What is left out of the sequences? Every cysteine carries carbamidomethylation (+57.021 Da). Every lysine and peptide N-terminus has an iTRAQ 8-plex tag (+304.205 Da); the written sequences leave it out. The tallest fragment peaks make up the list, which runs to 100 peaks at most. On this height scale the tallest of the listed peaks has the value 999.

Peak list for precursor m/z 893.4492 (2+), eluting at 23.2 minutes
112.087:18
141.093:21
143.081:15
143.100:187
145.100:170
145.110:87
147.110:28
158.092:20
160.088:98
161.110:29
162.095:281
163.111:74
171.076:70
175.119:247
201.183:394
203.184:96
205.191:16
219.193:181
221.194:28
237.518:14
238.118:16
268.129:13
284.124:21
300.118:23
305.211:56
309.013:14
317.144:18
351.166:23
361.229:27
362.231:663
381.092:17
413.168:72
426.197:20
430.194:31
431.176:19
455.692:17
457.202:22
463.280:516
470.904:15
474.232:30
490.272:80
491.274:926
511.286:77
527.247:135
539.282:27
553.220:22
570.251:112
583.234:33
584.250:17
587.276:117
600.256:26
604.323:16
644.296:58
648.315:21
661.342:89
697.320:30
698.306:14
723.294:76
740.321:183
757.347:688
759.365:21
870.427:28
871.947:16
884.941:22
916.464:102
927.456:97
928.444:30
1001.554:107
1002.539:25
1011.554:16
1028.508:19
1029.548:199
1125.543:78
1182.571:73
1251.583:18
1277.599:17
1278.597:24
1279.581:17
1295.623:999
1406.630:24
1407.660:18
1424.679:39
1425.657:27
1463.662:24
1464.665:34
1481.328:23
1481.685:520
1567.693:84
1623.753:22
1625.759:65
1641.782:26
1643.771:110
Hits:
  GEP(ox)GPTGLP(ox)GP(ox)P(ox)GER (moderate, 75%)
  none of these (very low, 25%)
Precursor neutral mass: 1784.884 Da
Ion assignments:
112.087: R-NH3 immonium
143.081: int. P(ox)G-CO
158.092: y1-NH3
171.076: int. P(ox)G
175.119: y1
268.129: int. P(ox)GP
284.124: int. P(ox)GP(ox)
300.118: int. EP(ox)G
305.211: cleaved tag
362.231: b1
413.168: int. P(ox)P(ox)GE
426.197: int. P(ox)GPTG
457.202: y4-NH3
463.280: a2
474.232: y4
491.274: b2
539.282: int. P(ox)GPTGL
570.251: y5-NH3
583.234: int. P(ox)GP(ox)P(ox)GE
587.276: y5
604.323: b3
644.296: y6
648.315: y13++
661.342: b4
740.321: y7-NH3
757.347: y7
870.427: y8
884.941: p-NH3++
916.464: b7
927.456: y9
1001.554: a8
1011.554: b8-H2O
1028.508: y10
1029.548: b8
1125.543: y11
1182.571: y12
1277.599: y13-H2O
1278.597: y13-NH3
1295.623: y13
1406.630: y14-H2O
1407.660: y14-NH3
1424.679: y14

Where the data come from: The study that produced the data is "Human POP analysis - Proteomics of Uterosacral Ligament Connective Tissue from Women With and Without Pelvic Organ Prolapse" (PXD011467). Sample origin: Homo sapiens. Conditions of this sample: material: uterosacral ligament connective tissue. The digesting enzyme was trypsin. The peptides were measured on Q Exactive.